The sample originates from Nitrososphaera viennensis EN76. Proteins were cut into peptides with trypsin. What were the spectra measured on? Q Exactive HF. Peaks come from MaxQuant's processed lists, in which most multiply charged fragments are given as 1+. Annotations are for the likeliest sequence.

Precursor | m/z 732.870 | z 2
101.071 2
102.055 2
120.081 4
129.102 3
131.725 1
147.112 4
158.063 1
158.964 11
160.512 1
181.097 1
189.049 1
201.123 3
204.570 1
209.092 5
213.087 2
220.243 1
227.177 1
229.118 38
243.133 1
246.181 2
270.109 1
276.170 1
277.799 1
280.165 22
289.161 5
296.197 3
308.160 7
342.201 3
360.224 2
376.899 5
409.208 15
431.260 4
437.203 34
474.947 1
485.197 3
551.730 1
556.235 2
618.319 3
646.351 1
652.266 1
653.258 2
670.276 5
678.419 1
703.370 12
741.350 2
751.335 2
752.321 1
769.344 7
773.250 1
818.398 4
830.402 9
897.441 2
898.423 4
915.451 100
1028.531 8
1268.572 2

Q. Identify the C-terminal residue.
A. K, that is, lysine.

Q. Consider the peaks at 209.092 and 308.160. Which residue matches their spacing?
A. The difference is 99.068, which corresponds to valine (V), residue mass 99.068.

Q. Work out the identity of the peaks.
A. 101.071 is immonium Q | 102.055 is immonium E | 129.102 is y1-H2O | 147.112 is y1 | 181.097 is a2 | 201.123 is int(VE-CO) | 209.092 is b2 | 213.087 is int(PD) | 229.118 is int(VE) | 243.133 is int(EL) | 246.181 is y2 | 270.109 is int(PDG) | 280.165 is a3 | 308.160 is b3 | 342.201 is int(VEL) | 360.224 is y3 | 409.208 is a4 | 431.260 is y4 | 437.203 is b4 | 485.197 is int(PDGSQ) | 556.235 is int(PDGSQA) | 646.351 is y6 | 703.370 is y7 | 818.398 is y8 | 897.441 is y9-H2O | 898.423 is y9-NH3 | 915.451 is y9 | 1028.531 is y10

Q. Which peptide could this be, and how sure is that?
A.
* (pyro)-QPVELPDGSQANVK [0.99]